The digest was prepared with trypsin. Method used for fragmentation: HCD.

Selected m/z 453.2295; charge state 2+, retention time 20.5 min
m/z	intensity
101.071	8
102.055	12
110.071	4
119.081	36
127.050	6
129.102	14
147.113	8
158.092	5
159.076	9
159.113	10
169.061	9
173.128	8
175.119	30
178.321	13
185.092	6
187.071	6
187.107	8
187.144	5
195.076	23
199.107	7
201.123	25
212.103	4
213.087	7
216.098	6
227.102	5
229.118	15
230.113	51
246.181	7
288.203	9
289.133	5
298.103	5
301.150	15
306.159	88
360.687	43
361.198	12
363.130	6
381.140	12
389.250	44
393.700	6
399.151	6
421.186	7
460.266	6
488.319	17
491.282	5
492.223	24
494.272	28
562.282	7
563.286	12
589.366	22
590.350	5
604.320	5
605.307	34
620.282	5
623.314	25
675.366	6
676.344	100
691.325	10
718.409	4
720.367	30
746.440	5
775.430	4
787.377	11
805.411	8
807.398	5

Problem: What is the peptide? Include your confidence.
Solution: TQALADMR
Assignment confidence: 99%

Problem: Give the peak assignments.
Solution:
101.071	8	imm(Q)
102.055	12	unknown
110.071	4	unknown
119.081	36	unknown
127.050	6	unknown
129.102	14	unknown
147.113	8	unknown
158.092	5	y1-NH3
159.076	9	unknown
159.113	10	unknown
169.061	9	unknown
173.128	8	unknown
175.119	30	y1
178.321	13	unknown
185.092	6	unknown
187.071	6	unknown
187.107	8	unknown
187.144	5	unknown
195.076	23	unknown
199.107	7	unknown
201.123	25	unknown
212.103	4	b2-H2O
213.087	7	b2-NH3
216.098	6	unknown
227.102	5	unknown
229.118	15	unknown
230.113	51	b2
246.181	7	unknown
288.203	9	unknown
289.133	5	y2-NH3
298.103	5	unknown
301.150	15	b3
306.159	88	y2
360.687	43	unknown
361.198	12	unknown
363.130	6	unknown
381.140	12	unknown
389.250	44	unknown
393.700	6	y7-H2O^2
399.151	6	unknown
421.186	7	y3
460.266	6	unknown
488.319	17	unknown
491.282	5	unknown
492.223	24	y4
494.272	28	unknown
562.282	7	unknown
563.286	12	unknown
589.366	22	unknown
590.350	5	unknown
604.320	5	unknown
605.307	34	y5
620.282	5	unknown
623.314	25	unknown
675.366	6	unknown
676.344	100	y6
691.325	10	unknown
718.409	4	unknown
720.367	30	unknown
746.440	5	unknown
775.430	4	unknown
787.377	11	y7-NH3
805.411	8	unknown
807.398	5	unknown

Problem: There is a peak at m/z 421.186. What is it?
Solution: The peak at m/z 421.186 belongs to y3, i.e. the last 3 residues (DMR), charge 1+.